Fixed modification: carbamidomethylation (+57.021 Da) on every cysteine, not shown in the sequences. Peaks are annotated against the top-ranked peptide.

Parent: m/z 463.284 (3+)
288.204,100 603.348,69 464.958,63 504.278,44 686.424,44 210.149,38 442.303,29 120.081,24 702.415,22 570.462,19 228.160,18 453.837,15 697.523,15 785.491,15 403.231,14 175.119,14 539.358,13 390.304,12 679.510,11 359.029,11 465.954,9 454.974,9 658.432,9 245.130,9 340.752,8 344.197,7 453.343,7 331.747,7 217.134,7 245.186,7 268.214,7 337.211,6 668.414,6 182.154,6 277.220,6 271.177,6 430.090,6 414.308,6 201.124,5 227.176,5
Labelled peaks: 175.119 is y1 | 288.204 is y2 | 403.231 is y3 | 504.278 is y4 | 603.348 is y5 | 702.415 is y6 | 442.303 is b4 | 539.358 is b5 | 686.424 is b6 | 785.491 is b7 | 271.177 is y2-NH3 | 668.414 is b6-H2O | 414.308 is a4 | 658.432 is a6 | 201.124 is int IS | 217.134 is int PF-CO | 245.130 is int PF | 344.197 is int PFV | 120.081 is F immonium
Best candidate: KISLPFVVTDLR, probability 99%
Mods: none
Molecular formula: C65H110N16O17
Theoretical neutral mass: 1386.8235 Da
Explained intensity: 61%
Bond coverage: 8 of 11
Source protein: DDB1- and CUL4-associated factor 15 (DCAF15, Q66K64)
Observed mass: 1386.830 Da

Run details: Sample organism: Homo sapiens. For these spectra the fragmentation method was HCD.